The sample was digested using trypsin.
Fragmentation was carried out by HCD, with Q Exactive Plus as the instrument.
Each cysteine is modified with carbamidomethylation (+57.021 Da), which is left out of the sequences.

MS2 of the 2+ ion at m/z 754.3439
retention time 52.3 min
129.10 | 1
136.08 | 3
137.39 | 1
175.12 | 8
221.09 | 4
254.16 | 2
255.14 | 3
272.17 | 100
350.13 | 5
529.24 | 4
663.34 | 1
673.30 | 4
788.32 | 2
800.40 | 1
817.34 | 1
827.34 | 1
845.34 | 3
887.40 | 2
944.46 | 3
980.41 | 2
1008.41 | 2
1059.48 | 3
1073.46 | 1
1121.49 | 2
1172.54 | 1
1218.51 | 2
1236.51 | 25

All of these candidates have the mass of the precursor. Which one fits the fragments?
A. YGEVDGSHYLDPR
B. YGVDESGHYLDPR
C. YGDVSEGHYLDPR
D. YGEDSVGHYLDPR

Answer: A
Count the b and y ions that match: 12 for A, 10 for B, 9 for C and 10 for D.

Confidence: 0.99
Fragment annotation:
  272.17 y2+
  1236.51 b11+
  175.12 y1+
  350.13 b3+
  221.09 b2+
  529.24 HYLD internal
  136.08 Imm-Y
  845.34 b8+
  944.46 y8+
  1059.48 y9+
  255.14 y2-NH3+
  1008.41 b9+
  980.41 a9+
  1121.49 b10+
  254.16 y2-H2O+
  1218.51 b11-H2O+
  663.34 y5+
  817.34 a8+
  827.34 b8-H2O+
  800.40 y6+